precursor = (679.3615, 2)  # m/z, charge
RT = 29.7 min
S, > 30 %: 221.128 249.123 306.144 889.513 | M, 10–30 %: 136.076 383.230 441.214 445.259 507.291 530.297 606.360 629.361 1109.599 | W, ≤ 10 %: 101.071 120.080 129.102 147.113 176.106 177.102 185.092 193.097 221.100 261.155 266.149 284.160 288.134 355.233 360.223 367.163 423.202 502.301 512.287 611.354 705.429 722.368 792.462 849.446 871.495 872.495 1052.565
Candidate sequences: {"TFGYPSVVFVNK": "very high"}
Mods: none
Chemical formula: C66H96N14O17
Monoisotopic mass: 1356.7078 Da
Error: +0.5 ppm
Matched intensity: 86%
Protein: Acetyl-CoA synthase subunit gamma (CPZ25_018695, A0A4V1GMH0)
Residues: 257-268
Species: Eubacterium maltosivorans
Order not fixed by the main ion series: T1-F2
Identified fragments: 147.113 = y1 +K, 261.155 = y2 +N, 360.223 = y3 +V, 507.291 = y4 +F, 606.360 = y5 +V, 705.429 = y6 +V, 792.462 = y7 +S, 889.513 = y8 +P, 445.259 = y8^2, 1109.599 = y10 +GY, 249.123 = b2 +TF, 306.144 = b3 +G, 129.102 = y1-18, 871.495 = y8-18, 288.134 = b3-18, 221.128 = a2, 185.092 = int PS, 266.149 = int PSV-18, 284.160 = int PSV, 383.230 = int PSVV, 530.297 = int PSVVF, 629.361 = int PSVVFV, 120.080 = Imm-F, 136.076 = Imm-Y

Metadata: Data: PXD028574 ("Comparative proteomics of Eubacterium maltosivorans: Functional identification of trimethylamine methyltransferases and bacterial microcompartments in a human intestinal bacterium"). Sample source (organism): Eubacterium maltosivorans. Cell pellets were sonicated, reduced (DTT), denatured (urea), alkylated (acrylamide), cleaned up by PAC on speedbeads, trypsin-digested overnight; peptides analysed by nanoLC-MS/MS on an Orbitrap Exploris 480. Sample conditions: material: cells; medium: basal medium with 2.5 g/L peptone and 2.5 g/L yeast extract; treatment: carnitine; dose: 20 mM; time: late exponential phase. Proteolysis was carried out with trypsin. Note that the data were acquired on Orbitrap Exploris 480 with HCD fragmentation.